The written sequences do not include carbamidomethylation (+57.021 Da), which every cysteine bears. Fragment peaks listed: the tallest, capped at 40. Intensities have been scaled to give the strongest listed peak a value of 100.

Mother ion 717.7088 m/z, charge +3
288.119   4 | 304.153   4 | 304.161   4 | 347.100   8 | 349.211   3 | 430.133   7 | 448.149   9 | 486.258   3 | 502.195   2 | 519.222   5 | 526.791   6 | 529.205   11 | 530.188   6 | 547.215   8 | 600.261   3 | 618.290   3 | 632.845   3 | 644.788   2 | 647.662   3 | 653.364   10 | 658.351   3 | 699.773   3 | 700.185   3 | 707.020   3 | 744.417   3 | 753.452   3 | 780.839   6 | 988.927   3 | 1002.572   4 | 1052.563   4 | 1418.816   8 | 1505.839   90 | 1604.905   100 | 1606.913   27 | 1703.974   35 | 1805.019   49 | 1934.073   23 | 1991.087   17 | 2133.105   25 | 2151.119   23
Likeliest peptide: CGETVVSLPRPPTVKPEER - firm
Mods: only the fixed ones | Intensity explained: 80% | Cleavages seen: 11 of 18 | Measured neutral mass: 2150.105 Da | Order not shown by the fragments: P9-R10, P11-V14, K15-E17, E18-R19
Interpreted peaks: 288.119 int. GET, 304.161 y2+, 347.100 b3+, 430.133 b4-H2O+, 448.149 b4+, 519.222 a5+, 526.791 y9++, 529.205 b5-H2O+, 547.215 b5+, 653.364 y11++, 658.351 y5+, 744.417 y13-H2O++, 1052.563 y9+, 1418.816 y12+, 1505.839 y13+, 1604.905 y14+, 1703.974 y15+, 1805.019 y16+, 1934.073 y17+, 1991.087 y18+, 2151.119 p+

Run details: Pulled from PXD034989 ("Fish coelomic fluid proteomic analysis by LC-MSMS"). Protease for the digest: trypsin. Recorded on timsTOF Pro.